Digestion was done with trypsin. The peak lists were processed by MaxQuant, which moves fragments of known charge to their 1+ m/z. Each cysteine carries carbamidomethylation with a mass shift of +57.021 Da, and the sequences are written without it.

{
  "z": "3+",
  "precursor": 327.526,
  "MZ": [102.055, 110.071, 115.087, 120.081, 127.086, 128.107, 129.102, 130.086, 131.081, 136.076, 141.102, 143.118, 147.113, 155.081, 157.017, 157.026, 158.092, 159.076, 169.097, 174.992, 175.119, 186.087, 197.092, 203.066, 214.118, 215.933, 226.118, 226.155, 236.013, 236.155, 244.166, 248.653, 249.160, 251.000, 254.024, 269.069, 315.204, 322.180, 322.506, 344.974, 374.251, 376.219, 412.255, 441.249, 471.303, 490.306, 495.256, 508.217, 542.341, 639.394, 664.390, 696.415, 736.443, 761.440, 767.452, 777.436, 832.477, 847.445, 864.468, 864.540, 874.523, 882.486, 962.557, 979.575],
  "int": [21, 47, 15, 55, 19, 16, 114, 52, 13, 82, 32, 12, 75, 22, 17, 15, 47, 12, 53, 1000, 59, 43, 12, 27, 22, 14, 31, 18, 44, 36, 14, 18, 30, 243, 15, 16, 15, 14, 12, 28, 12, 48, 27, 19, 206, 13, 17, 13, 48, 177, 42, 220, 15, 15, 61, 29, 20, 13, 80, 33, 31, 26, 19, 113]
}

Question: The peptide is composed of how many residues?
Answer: The peptide is 10 residues long.

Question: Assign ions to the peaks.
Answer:
  175.12 y1 +R
  374.25 y3 +AK
  471.30 y4 +P
  236.16 y4^2+
  542.34 y5 +A
  639.39 y6 +P
  696.42 y7 +G
  767.45 y8 +A
  441.25 y9^2+ +N
  214.12 b2 +VN
  158.09 y1-17
  864.47 y9-17
  197.09 b2-17
  226.12 internal-AGP

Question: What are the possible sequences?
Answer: VNAGPAPAKR (confident)